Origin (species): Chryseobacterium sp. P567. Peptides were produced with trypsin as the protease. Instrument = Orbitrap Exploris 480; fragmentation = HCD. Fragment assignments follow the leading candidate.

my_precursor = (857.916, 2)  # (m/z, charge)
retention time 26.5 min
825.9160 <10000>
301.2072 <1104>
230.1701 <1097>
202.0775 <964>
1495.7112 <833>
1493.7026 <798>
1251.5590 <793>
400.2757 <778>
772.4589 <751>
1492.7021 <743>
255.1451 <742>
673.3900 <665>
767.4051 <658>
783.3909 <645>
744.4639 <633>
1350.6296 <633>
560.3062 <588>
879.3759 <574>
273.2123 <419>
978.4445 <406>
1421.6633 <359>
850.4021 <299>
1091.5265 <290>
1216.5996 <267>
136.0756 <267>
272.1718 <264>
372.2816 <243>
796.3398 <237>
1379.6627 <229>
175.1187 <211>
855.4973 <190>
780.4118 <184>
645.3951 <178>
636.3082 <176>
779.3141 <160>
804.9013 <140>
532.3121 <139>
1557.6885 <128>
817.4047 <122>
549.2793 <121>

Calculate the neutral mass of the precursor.
First m/z − 1.00728, then × 2: 1713.817 Da.

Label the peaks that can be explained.
m/z 175.1187: y1 +R
m/z 272.1718: y2 +P
m/z 549.2793: y5 +GGY
m/z 636.3082: y6 +S
m/z 796.3398: y7 +C(cam)
m/z 301.2072: b1 +(tmt)-A
m/z 400.2757: b2 +V
m/z 560.3062: b3 +C(cam)
m/z 673.3900: b4 +L
m/z 772.4589: b5 +V
m/z 255.1451: y2-NH3
m/z 779.3141: y7-NH3
m/z 879.3759: y8-CH4SO
m/z 978.4445: y9-CH4SO
m/z 1091.5265: y10-CH4SO
m/z 1251.5590: y11-CH4SO
m/z 1350.6296: y12-CH4SO
m/z 855.4973: b6-CH4SO
m/z 1216.5996: b10-CH4SO
m/z 1379.6627: b11-CH4SO
m/z 273.2123: a1
m/z 372.2816: a2
m/z 532.3121: a3
m/z 645.3951: a4
m/z 744.4639: a5
m/z 825.9160: p-CH4SO^2
m/z 136.0756: imm(Y)
m/z 230.1701: whole tag

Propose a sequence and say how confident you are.
(tmt)-AVC(cam)LVM(ox)C(cam)SGGYPR (very high)

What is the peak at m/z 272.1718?
m/z 272.1718 represents y2, namely the last 2 residues (PR), charge 1+.